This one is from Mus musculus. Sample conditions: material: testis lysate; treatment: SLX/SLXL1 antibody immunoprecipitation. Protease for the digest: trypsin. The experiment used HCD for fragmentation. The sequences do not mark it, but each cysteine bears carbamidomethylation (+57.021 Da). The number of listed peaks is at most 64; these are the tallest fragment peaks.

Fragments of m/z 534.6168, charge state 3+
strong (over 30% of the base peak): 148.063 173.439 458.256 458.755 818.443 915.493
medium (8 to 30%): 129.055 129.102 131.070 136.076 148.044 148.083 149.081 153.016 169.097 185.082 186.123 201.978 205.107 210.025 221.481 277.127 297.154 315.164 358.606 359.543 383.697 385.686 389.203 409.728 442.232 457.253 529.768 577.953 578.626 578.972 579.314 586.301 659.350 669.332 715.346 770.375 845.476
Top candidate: RGDKETPPAALMTSK (fairly confident)
Chemical formula: C67H116N20O23S
Matched intensity: 30%
Bonds covered: 5 of 14
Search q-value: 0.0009
From protein: Protein PRRC2A (Prrc2a, Q7TSC1)
Order not shown by the fragments: R1-K4, P8-A10, L11-K15
Labelled peaks: 129.10 -> y1-H2O | 383.70 -> b7-H2O^2+ | 409.73 -> y8^2+ | 457.25 -> b4 | 458.26 -> y9^2+ | 458.76 -> y9^2+ 13C | 579.31 -> y5 | 586.30 -> b5 | 669.33 -> b6-H2O | 818.44 -> y8 | 915.49 -> y9